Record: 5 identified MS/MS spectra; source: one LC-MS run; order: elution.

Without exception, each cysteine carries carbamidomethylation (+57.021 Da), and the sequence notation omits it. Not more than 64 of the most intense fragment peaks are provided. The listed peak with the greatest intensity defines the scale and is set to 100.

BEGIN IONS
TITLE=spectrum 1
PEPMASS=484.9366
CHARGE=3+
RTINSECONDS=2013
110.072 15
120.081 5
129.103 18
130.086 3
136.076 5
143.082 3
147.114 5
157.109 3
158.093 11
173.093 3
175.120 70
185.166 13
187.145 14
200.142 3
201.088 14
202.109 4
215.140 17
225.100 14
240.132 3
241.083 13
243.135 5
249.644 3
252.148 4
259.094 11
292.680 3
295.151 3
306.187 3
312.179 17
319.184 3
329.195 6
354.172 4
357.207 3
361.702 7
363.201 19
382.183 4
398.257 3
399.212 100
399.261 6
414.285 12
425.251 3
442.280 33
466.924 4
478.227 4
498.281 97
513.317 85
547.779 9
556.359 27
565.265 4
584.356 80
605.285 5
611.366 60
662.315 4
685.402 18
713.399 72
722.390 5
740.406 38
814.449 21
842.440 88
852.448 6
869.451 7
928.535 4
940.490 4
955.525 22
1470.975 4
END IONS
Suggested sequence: RATLAAEELVSHR - secure
Matched peaks: 175.120 y1; 312.179 y2; 399.212 y3; 498.281 y4; 249.644 y4 2+; 611.366 y5; 306.187 y5 2+; 740.406 y6; 869.451 y7; 940.490 y8; 329.195 b3; 442.280 b4; 513.317 b5; 584.356 b6; 292.680 b6 2+; 713.399 b7; 357.207 b7 2+; 842.440 b8; 955.525 b9; 157.109 y1-H2O; 158.093 y1-NH3; 295.151 y2-NH3; 382.183 y3-NH3; 361.702 y6-H2O 2+; 425.251 b4-NH3; 414.285 a4; 556.359 a6; 685.402 a7; 814.449 a8; 143.082 internal AA; 173.093 internal AT; 187.145 internal TL-CO; 201.088 internal AE; 215.140 internal TL; 225.100 internal SH; 241.083 internal EE-H2O; 243.135 internal EL; 259.094 internal EE; 110.072 immonium H

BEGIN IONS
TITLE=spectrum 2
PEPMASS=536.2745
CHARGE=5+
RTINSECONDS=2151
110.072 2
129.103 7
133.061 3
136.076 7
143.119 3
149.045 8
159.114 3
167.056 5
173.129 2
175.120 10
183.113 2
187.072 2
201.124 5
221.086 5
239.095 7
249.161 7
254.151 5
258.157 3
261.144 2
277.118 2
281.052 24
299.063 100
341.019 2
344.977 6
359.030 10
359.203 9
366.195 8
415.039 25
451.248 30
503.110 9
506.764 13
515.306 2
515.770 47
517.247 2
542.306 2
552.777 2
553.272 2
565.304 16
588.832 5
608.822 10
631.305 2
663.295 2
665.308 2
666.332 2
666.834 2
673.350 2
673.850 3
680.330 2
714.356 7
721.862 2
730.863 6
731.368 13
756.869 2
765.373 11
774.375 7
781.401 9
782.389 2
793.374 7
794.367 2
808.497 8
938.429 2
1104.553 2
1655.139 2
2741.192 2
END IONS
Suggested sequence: LSAESHRPPELQDSVEGLSERPSR as its M+1 isotope - probable
Matched peaks: 175.120 y1; 359.203 y3; 515.306 y4; 258.157 y4 2+; 366.195 y6 2+; 451.248 y8 2+; 515.770 y9 2+; 565.304 y10 2+; 608.822 y11 2+; 666.332 y12 2+; 201.124 b2; 781.401 b7; 1104.553 b10; 552.777 b10 2+; 673.350 b12 2+; 730.863 b13 2+; 774.375 b14 2+; 714.356 y6-NH3; 506.764 y9-H2O 2+; 183.113 b2-H2O; 254.151 b3-H2O; 721.862 b13-H2O 2+; 765.373 b14-H2O 2+; 173.129 a2; 187.072 internal EG; 680.330 internal PPELQD; 110.072 immonium H; 666.834 y12 2+ M+1; 673.850 b12 2+ M+1; 731.368 b13 2+ M+1

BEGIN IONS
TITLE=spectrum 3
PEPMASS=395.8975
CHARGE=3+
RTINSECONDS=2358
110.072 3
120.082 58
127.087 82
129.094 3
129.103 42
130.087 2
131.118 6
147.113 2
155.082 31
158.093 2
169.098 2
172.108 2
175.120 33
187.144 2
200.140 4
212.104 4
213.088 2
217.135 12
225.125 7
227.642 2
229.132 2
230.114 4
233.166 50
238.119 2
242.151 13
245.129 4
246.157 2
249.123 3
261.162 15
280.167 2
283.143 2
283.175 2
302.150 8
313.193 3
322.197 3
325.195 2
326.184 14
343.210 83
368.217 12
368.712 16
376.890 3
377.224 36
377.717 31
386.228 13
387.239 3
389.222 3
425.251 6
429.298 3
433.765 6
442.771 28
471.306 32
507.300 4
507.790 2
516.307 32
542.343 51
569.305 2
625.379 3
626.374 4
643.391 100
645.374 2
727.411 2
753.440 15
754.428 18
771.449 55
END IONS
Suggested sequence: GPFLQTAKPAR - secure
Matched peaks: 175.120 y1; 246.157 y2; 343.210 y3; 172.108 y3 2+; 471.306 y4; 542.343 y5; 643.391 y6; 322.197 y6 2+; 771.449 y7; 386.228 y7 2+; 442.771 y8 2+; 516.307 y9 2+; 376.890 y10 3+; 155.082 b2; 302.150 b3; 158.093 y1-NH3; 229.132 y2-NH3; 326.184 y3-NH3; 227.642 y4-NH3 2+; 625.379 y6-H2O; 313.193 y6-H2O 2+; 753.440 y7-H2O; 754.428 y7-NH3; 377.224 y7-H2O 2+; 377.717 y7-NH3 2+; 433.765 y8-H2O 2+; 507.300 y9-H2O 2+; 507.790 y9-NH3 2+; 127.087 a2; 169.098 internal PA; 200.140 internal AK; 212.104 internal QT-H2O; 217.135 internal PF-CO; 230.114 internal QT; 233.166 internal FL-CO; 242.151 internal LQ; 245.129 internal PF; 261.162 internal FL; 389.222 internal FLQ; 120.082 immonium F

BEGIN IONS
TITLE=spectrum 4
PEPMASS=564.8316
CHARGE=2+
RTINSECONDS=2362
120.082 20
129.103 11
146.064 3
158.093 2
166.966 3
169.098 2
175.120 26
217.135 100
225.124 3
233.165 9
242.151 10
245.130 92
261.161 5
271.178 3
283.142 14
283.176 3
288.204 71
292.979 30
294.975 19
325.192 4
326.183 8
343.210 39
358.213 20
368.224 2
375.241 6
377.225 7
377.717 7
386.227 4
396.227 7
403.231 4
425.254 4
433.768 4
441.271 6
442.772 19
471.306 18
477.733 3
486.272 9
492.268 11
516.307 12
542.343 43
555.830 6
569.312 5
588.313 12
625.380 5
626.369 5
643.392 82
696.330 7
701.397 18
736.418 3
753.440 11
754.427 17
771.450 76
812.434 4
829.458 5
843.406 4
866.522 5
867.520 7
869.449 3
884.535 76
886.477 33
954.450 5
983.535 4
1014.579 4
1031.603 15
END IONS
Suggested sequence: PFLQTAKPAR - secure
Matched peaks: 175.120 y1; 343.210 y3; 471.306 y4; 542.343 y5; 643.392 y6; 771.450 y7; 386.227 y7 2+; 884.535 y8; 442.772 y8 2+; 1031.603 y9; 516.307 y9 2+; 245.130 b2; 358.213 b3; 486.272 b4; 158.093 y1-NH3; 326.183 y3-NH3; 625.380 y6-H2O; 626.369 y6-NH3; 753.440 y7-H2O; 754.427 y7-NH3; 377.225 y7-H2O 2+; 377.717 y7-NH3 2+; 866.522 y8-H2O; 433.768 y8-H2O 2+; 1014.579 y9-NH3; 569.312 b5-H2O; 217.135 a2; 555.830 parent-H2O 2+; 169.098 internal PA; 233.165 internal FL-CO; 242.151 internal LQ; 261.161 internal FL; 120.082 immonium F

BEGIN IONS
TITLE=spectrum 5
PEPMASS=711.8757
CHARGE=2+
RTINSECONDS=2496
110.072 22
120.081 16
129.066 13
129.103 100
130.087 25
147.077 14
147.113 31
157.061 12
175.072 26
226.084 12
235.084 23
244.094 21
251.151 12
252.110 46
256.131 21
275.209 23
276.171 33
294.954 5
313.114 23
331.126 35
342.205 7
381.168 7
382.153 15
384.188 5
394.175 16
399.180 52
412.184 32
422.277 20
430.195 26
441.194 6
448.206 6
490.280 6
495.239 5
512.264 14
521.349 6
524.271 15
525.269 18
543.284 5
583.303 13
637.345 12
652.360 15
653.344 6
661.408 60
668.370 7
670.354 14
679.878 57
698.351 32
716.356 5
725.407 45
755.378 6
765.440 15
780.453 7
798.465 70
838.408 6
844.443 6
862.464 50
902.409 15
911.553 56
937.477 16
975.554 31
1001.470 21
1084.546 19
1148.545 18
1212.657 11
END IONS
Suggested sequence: SSSSVLHGM(ox)VFKK - secure
Matched peaks: 147.113 y1; 275.209 y2; 422.277 y3; 521.349 y4; 725.407 y6; 862.464 y7; 975.554 y8; 175.072 b2; 448.206 b5; 698.351 b7; 755.378 b8; 902.409 b9; 1001.470 b10; 1148.545 b11; 129.103 y1-H2O; 130.087 y1-NH3; 661.408 y6-CH4SO; 798.465 y7-CH4SO; 911.553 y8-CH4SO; 157.061 b2-H2O; 244.094 b3-H2O; 331.126 b4-H2O; 430.195 b5-H2O; 543.284 b6-H2O; 838.408 b9-CH4SO; 937.477 b10-CH4SO; 1084.546 b11-CH4SO; 147.077 a2; 670.354 a7; 679.878 parent-CH4SO 2+; 441.194 internal HGM(ox)V; 110.072 immonium H; 120.081 immonium F

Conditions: Sampled organism(s): Homo sapiens. Ion dissociation was performed by HCD.